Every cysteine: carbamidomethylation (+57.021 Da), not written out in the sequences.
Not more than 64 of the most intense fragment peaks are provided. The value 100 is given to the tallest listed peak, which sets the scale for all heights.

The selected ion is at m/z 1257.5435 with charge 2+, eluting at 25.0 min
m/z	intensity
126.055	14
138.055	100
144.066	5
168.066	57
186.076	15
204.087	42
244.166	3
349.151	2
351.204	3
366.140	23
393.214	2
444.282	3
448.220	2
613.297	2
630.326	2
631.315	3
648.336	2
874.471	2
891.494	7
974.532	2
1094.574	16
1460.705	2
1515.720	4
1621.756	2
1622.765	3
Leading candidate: YAN(HexNAc4Hex5)VSLPK
Match probability: 0.90
Modified residues: an N-glycan of composition HexNAc4Hex5 on N3
Theoretical neutral mass: 2513.0678 Da
Precursor error: +1.9 ppm
Explained intensity: 91%
Bond coverage: 3 of 7
Protein's organism: Equus caballus
Residues whose order the peaks leave open: Y1-N3, S5-L6, P7-K8
Peaks accounted for: 244.166: y2, 444.282: y4, 349.151: b3, 448.220: b4, 648.336: b6, 630.326: b6-H2O, 631.315: b6-NH3, 138.055: ox HexNAc fragment, 144.066: ox HexNAc fragment, 168.066: ox HexNAc-2H2O, 186.076: ox HexNAc-H2O, 204.087: ox HexNAc, 366.140: ox HexHexNAc, 891.494: Y0, 1094.574: Y1, 1621.756: Y4, 1622.765: Y4 iso1

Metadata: Sample source (organism): Equus caballus. Sample details: material: synovial fluid; extract: native (no depletion). Proteins were proteolysed with trypsin. The measurements were made on Q Exactive.